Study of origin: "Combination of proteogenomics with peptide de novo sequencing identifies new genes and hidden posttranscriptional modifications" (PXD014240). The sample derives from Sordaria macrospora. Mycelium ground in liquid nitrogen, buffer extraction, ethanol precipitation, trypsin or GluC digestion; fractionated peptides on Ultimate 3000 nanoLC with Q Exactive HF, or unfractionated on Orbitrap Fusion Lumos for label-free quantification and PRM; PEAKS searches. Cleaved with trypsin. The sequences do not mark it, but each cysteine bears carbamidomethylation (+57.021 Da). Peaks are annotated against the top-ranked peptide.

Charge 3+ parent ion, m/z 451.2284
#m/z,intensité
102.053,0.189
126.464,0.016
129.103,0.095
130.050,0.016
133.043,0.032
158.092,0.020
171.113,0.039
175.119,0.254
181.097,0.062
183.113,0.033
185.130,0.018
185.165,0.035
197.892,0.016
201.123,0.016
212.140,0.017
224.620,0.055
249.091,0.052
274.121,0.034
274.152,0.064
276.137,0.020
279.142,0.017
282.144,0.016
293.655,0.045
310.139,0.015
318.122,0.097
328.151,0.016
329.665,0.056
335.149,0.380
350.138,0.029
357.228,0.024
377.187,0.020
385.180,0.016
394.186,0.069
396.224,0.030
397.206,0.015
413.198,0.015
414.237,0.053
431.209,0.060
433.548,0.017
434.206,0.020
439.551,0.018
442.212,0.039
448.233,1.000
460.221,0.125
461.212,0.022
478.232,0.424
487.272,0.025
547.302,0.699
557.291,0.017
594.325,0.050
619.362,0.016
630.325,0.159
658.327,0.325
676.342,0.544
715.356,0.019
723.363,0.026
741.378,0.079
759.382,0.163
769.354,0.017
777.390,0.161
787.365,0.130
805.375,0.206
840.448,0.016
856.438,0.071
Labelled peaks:
ion	m/z
y1 +R	175.119
y2 +C	335.149
y3 +L	448.233
y3 2+	224.620
y4 +V	547.302
y4 2+	274.152
y6 +TE	777.390
b2 +KM[Oxidation]	276.137
b3 +T	377.187
b4 +T	478.232
b7 +PTE	805.375
y1-NH3	158.092
y2-NH3	318.122
y3-NH3	431.209
y6-H2O	759.382
y7-H2O	856.438
b2-CH4SO	212.140
b4-CH4SO	414.237
b4-H2O	460.221
b5-H2O 2+	279.142
b6-H2O	658.327
b6-H2O 2+	329.665
b7-CH4SO	741.378
b7-H2O	787.365
b7-H2O 2+	394.186
b8-CH4SO	840.448
parent 2+	676.342
int. M[Oxidation]T	249.091
int. LC	274.121
int. PTE-H2O	310.139
int. PTE	328.151
int. M[Oxidation]TT	350.138
C(cam) immonium	133.043
Putative peptide: KM[Oxidation]TTPTEVLCR - 0.99
Calculated mass: 1350.6636 Da
Share of listed intensity explained: 82%
Cleavages seen: 8 of 10
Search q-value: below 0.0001
Protein: non-specific serine/threonine protein kinase (SMACR_01363, A0A8S8ZYD9)
Species: Sordaria macrospora